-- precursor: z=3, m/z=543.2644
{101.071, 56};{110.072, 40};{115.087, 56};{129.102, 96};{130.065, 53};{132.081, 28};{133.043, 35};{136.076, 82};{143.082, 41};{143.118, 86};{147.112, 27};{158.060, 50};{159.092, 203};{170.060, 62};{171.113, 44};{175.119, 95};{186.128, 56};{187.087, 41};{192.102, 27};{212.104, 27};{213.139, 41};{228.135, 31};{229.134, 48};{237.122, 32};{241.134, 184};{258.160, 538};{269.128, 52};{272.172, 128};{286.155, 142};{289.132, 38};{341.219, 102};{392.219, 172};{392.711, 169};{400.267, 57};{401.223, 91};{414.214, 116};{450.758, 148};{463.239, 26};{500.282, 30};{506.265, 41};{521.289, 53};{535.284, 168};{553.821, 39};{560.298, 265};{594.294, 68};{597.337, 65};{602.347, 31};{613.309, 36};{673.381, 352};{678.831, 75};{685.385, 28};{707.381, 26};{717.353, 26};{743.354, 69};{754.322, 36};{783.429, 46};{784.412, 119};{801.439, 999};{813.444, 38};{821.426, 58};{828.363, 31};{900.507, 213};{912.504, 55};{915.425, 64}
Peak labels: 115.087 [a(2)], 143.082 [b(2)], 175.119 [y(1)], 500.282 [y(4)], 506.265 [y(8)²⁺], 597.337 [y(5)], 613.309 [y(10)²⁺], 678.831 [y(11)²⁺], 743.354 [y(12)²⁺]
Best hit: AAEMVDREEPPVER
Confidence in the match: 0.90
Formula: C67H110N20O25S | Calculated monoisotopic mass: 1626.7672 Da | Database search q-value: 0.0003

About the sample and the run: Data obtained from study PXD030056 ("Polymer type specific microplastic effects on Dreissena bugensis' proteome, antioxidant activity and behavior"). The origin of the sample is Dreissena rostriformis bugensis. Sample details: material: digestive gland. The protease here was trypsin. The instrument was Q Exactive HF-X.